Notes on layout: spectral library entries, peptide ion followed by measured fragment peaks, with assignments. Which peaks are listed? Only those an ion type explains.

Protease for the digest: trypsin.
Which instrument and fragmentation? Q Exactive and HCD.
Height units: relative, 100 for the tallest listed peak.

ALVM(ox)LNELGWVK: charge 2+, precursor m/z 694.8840
185.128 100% "b2"; 157.133 83% "a2"; 147.113 39% "y1"; 958.531 37% "y8"; 129.102 35% "y1-H2O"
130.086 27% "y1-NH3"; 845.450 26% "y7"; 246.180 25% "y2"; 489.279 24% "y4"; 284.196 24% "b3"
602.361 18% "y5"; 159.091 17% "immonium W"; 432.259 15% "y3"; 731.405 12% "y6"; 431.230 10% "b4"
357.177 9% "internal-LNE"; 504.210 7% "internal-M(ox)LNE"; 360.195 7% "internal-LVM(ox)"
Reliability: 99%

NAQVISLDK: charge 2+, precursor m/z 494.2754
158.092 100% "a2"; 462.253 79% "y4"; 101.071 67% "immonium Q"; 129.102 59% "y1-H2O"; 147.112 54% "y1"
186.087 51% "b2"; 575.339 45% "y5"; 674.402 44% "y6"; 262.139 41% "y2"; 785.433 31% "y7-NH3"
802.456 24% "y7"; 314.145 24% "b3"; 130.086 24% "y1-NH3"; 392.731 19% "y7-H2O++"; 375.224 17% "y3"
297.119 17% "b3-NH3"; 169.060 17% "b2-NH3"; 316.149 15% "internal-SLD"; 244.128 10% "y2-H2O"; 413.209 9% "b4"
Reliability: 99%

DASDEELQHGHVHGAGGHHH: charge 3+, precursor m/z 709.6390
110.071 100% "immonium H"; 156.076 79% "y1"; 159.076 47% "a2"; 187.071 30% "b2"; 275.124 23% "y2-H2O"
672.290 12% "y7"; 809.349 8% "y8"; 195.087 8% "internal-HG"; 620.283 7% "y12++"; 293.135 7% "y2"
203.065 6% "internal-SD"; 245.076 6% "internal-DE"; 405.178 6% "y8++"; 551.754 6% "y11++"; 274.102 5% "b3"
675.798 5% "y13-NH3++"; 259.093 5% "internal-EE"; 740.852 5% "y14++"; 256.092 4% "b3-H2O"; 332.107 4% "internal-SDE"
374.119 4% "internal-DEE"; 908.417 3% "y9"; 918.399 3% "y17-H2O++"; 389.126 3% "b4"; 237.133 3% "internal-HV"
615.270 3% "y6"; 371.118 3% "b4-H2O"; 1102.501 3% "y11"; 461.149 3% "internal-SDEE"; 805.375 3% "y15++"
860.891 3% "y16-H2O++"; 209.139 3% "internal-HV-CO"; 314.096 3% "internal-SDE-H2O"; 544.235 2% "y5"; 175.071 2% "internal-SD-CO"
217.082 2% "internal-DE-CO"; 431.212 2% "internal-HGHV"
Reliability: 99%

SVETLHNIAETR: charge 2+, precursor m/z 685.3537
159.112 100% "a2"; 840.427 71% "y7"; 276.165 66% "y2"; 187.107 61% "b2"; 703.368 61% "y6"
420.717 46% "y7++"; 110.071 44% "immonium H"; 175.118 24% "y1"; 476.242 20% "y4"; 399.186 18% "b4-H2O"
592.302 17% "y10++"; 589.325 17% "y5"; 953.511 17% "y8"; 1183.606 15% "y10"; 583.296 15% "y10-H2O++"
213.085 14% "internal-ET-H2O"; 417.196 14% "b4"; 316.149 14% "b3"; 1054.551 13% "y9"; 527.781 11% "y9++"
252.108 10% "internal-HN"; 231.095 10% "internal-ET"; 251.149 10% "internal-LH"; 781.369 8% "b7"; 512.268 7% "b5-H2O"
676.837 7% "parent-NH3++"; 667.333 7% "b6"; 894.457 6% "b8"; 676.343 6% "parent-H2O++"; 187.143 5% "internal-TL-CO"
823.395 5% "y7-NH3"; 158.092 5% "y1-NH3"; 405.207 5% "y3"; 259.138 5% "y2-NH3"; 365.191 4% "internal-LHN"
639.338 4% "a6"; 102.055 4% "immonium E"; 228.133 4% "internal-NI"; 215.137 4% "internal-TL"; 412.205 3% "y7-NH3++"
1165.599 3% "y10-H2O"
Reliability: 99%

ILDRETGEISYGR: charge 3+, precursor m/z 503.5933
136.075 100% "immonium Y"; 482.234 96% "y4"; 698.340 71% "y12++"; 641.801 54% "y11++"; 914.444 41% "b8"
199.179 37% "a2"; 356.190 36% "b6-NH3++"; 175.118 30% "y1"; 158.091 26% "y1-NH3"; 584.286 26% "y10++"
395.202 23% "y3"; 595.317 23% "y5"; 232.139 20% "y2"
Reliability: 99%